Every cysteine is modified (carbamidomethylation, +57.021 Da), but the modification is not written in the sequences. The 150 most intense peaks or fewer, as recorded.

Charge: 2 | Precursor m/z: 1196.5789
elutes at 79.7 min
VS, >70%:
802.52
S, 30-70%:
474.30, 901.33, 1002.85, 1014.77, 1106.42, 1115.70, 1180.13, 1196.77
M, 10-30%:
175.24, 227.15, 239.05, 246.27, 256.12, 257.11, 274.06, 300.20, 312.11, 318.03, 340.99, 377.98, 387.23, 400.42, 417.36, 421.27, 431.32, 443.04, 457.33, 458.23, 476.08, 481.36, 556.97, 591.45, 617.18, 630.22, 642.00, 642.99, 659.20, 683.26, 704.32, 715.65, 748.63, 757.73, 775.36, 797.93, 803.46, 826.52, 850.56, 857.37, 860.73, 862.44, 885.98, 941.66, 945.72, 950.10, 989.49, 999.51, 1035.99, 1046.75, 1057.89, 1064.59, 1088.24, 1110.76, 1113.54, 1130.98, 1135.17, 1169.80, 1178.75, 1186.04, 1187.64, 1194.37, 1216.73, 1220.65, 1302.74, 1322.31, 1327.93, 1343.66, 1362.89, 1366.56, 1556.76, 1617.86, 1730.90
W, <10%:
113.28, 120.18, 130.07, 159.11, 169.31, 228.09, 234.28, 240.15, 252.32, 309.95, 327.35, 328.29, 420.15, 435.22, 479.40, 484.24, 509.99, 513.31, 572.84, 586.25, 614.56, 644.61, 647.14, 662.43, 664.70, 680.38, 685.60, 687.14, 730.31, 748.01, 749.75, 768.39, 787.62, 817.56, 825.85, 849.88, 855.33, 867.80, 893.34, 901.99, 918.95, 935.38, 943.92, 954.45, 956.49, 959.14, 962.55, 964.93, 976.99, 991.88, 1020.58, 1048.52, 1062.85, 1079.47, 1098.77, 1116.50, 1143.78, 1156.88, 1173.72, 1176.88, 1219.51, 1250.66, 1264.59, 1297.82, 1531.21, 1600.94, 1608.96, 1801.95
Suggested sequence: WSADMALSGEQTTLVSQINNAR
Match probability: 0.99
Calculated monoisotopic mass: 2391.1489 Da | Precursor error: -2.4 ppm | Backbone bonds with an ion: 12 of 21 | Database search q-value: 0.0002 | Order not fixed by the main ion series: W1-S2, A3-M5, G9-E10, L14-V15, S16-I18, N19-A21
Peaks accounted for:
ion	m/z
y1	175.24
y4	474.30
y7	802.52
y9	1014.77
y10	1115.70
y11	1216.73
y15	1617.86
y16	1730.90
y17	1801.95
b2	274.06
b6	662.43
b7	775.36
b8	862.44
b10	1048.52
b2-18	256.12
a10	1020.58
y2 or a2	246.27
precursor-18^2	1187.64
y7 13C	803.46
y10 13C	1116.50

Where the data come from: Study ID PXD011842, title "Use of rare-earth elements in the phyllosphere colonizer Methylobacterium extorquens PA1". The specimen is from Methylorubrum extorquens PA1. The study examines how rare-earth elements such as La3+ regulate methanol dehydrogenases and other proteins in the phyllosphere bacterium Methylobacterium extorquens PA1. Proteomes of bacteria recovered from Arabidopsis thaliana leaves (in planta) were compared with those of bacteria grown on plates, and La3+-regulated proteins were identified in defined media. The sample: strain: PA1; material: bacterial cells; setting: in planta (Arabidopsis thaliana phyllosphere). Digestion protease: trypsin. The spectra come from Orbitrap Fusion, and fragmentation was by HCD. The fragment scans are low resolution (about ±0.5 m/z).